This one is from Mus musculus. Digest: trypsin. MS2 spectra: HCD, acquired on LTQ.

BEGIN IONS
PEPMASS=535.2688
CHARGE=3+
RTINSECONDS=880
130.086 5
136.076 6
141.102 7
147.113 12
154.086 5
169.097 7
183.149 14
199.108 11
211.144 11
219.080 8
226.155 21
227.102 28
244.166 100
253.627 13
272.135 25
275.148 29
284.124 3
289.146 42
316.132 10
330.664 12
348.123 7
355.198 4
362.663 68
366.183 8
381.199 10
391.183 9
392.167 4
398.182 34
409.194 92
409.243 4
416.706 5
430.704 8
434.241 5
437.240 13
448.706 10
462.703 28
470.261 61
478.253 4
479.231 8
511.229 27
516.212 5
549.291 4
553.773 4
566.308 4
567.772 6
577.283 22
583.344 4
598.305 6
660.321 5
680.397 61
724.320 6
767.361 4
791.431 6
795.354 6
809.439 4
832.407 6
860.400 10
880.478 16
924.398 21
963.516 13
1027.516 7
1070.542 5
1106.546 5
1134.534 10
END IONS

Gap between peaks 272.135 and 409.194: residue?
Gap: 137.059 | Match: histidine (H) | Residue mass: 137.059

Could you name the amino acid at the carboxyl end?
Lysine, i.e. K.

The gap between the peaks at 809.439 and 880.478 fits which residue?
The residue mass of alanine (A) is 71.037, which matches the gap of 71.039.

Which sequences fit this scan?
RDHPAM(+15.99)AEPLPEPK
Est. probability: 99%

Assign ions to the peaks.
147.113 = y1 | 244.166 = y2 | 470.261 = y4 | 583.344 = y5 | 680.397 = y6 | 809.439 = y7 | 880.478 = y8 | 1027.516 = y9 | 598.305 = y11 2+ | 272.135 = b2 | 409.194 = b3 | 253.627 = b4 2+ | 577.283 = b5 | 289.146 = b5 2+ | 724.320 = b6 | 362.663 = b6 2+ | 795.354 = b7 | 398.182 = b7 2+ | 924.398 = b8 | 462.703 = b8 2+ | 511.229 = b9 2+ | 1134.534 = b10 | 567.772 = b10 2+ | 130.086 = y1-NH3 | 226.155 = y2-H2O | 355.198 = y3-H2O | 791.431 = y7-H2O | 963.516 = y9-CH4SO | 566.308 = y11-CH4SO 2+ | 391.183 = b3-H2O | 392.167 = b3-NH3 | 660.321 = b6-CH4SO | 860.400 = b8-CH4SO | 1070.542 = b10-CH4SO | 381.199 = a3 | 549.291 = a5 | 767.361 = a7 | 1106.546 = a10 | 141.102 = internal-PA-CO | 169.097 = internal-PA | 183.149 = internal-PL-CO | 199.108 = internal-EP-CO | 211.144 = internal-PL | 219.080 = internal-AM(+15.99) | 227.102 = internal-EP | 316.132 = internal-PAM(+15.99) | 348.123 = internal-M(+15.99)AE | 437.240 = internal-EPLP | 516.212 = internal-PAM(+15.99)AE

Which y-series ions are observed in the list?
y1, y2, y4, y5, y6, y7, y8, y9 and y11.